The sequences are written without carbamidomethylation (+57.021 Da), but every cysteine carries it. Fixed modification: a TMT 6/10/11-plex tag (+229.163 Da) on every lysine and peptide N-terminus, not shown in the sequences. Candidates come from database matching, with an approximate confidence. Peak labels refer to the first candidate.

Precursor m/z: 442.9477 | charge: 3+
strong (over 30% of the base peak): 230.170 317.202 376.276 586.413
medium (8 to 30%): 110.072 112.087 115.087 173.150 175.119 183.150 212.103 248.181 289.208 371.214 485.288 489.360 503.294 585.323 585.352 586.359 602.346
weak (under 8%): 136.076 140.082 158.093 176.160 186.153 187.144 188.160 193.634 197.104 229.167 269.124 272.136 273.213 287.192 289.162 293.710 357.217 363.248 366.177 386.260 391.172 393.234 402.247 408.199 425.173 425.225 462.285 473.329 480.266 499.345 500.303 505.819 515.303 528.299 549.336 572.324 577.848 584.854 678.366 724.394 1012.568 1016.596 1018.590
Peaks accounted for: 376.28 y1, 489.36 y2, 586.41 y3, 293.71 y3++, 505.82 y7++, 317.20 b1, 528.30 b3, 585.32 b4, 371.21 b5++, 363.25 y4-NH3++, 724.39 b5-NH3, 289.21 a1, 386.26 a2, 500.30 a3, 269.12 internal-PNG, 425.23 internal-PNGR, 112.09 imm. R-NH3, 230.17 whole tag
First choice: SPNGRPIK
Match probability: 99%
Calculated mass: 1325.8185 Da | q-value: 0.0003 | Order taken from the database: P2-N3

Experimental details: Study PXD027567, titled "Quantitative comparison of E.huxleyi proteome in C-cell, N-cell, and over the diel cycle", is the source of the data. Biological source: Emiliania huxleyi. The proteins had been digested by trypsin. Data were collected with HCD fragmentation on Q Exactive HF.